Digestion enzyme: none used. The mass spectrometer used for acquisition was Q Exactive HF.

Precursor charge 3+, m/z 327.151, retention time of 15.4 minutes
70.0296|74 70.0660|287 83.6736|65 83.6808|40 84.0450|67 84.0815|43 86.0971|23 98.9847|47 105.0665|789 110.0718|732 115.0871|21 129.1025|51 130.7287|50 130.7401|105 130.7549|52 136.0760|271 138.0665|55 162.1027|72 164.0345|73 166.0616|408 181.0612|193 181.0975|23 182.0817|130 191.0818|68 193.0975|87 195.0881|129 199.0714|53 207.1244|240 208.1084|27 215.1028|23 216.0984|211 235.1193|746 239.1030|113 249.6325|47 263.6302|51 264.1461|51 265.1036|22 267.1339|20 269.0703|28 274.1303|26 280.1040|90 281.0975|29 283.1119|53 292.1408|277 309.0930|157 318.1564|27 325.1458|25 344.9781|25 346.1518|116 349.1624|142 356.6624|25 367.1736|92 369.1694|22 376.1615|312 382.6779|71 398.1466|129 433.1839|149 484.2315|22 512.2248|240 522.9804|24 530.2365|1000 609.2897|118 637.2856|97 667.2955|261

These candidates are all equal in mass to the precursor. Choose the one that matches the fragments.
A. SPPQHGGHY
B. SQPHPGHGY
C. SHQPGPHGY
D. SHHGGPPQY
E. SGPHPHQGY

Candidate B, SQPHPGHGY. The b and y ion matches total 4 for A, 8 for B, 4 for C, 1 for D and 2 for E.

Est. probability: 99%
Annotated peaks:
70.0660: imm(P)
84.0450: imm(Q-NH3)
110.0718: imm(H)
136.0760: imm(Y)
182.0817: y1
199.0714: b2-NH3
216.0984: b2
239.1030: y2
292.1408: internal HPG
349.1624: internal PGHG
376.1615: y3
382.6779: y7 2+
433.1839: y4
530.2365: y5
667.2955: y6